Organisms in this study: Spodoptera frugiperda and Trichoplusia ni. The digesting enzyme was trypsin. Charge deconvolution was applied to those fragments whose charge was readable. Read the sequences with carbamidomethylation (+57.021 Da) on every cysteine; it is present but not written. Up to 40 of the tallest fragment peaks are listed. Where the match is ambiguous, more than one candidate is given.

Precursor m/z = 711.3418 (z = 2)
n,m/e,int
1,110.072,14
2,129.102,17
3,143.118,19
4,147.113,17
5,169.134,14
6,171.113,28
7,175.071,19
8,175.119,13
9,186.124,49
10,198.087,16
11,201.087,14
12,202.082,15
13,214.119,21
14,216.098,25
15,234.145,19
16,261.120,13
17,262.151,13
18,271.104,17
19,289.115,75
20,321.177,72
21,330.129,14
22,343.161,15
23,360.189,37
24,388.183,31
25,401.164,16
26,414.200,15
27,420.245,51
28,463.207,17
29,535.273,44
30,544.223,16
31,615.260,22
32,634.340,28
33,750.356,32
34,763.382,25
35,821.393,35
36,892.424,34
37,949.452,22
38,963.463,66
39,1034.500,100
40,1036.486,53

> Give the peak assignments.
147.113 y1+ | 234.145 y2+ | 321.177 y3+ | 420.245 y4+ | 535.273 y5+ | 634.340 y6+ | 763.382 y7+ | 892.424 y8+ | 963.463 y9+ | 1034.500 y10+ | 175.071 b2+ | 289.115 b3+ | 388.183 b4+ | 129.102 y1-H2O+ | 271.104 b3-H2O+ | 261.120 a3+ | 360.189 a4+ | 143.118 internal VA-CO | 171.113 internal VA | 186.124 internal NV-CO | 201.087 internal AE | 202.082 internal SN | 214.119 internal NV | 330.129 internal AEE | 401.164 internal AAEE

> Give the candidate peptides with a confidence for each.
SSNVAAEEVDVSSK
Assignment confidence: 0.99

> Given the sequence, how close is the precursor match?
With a calculated m/z of 711.3414, the error comes to +0.6 ppm.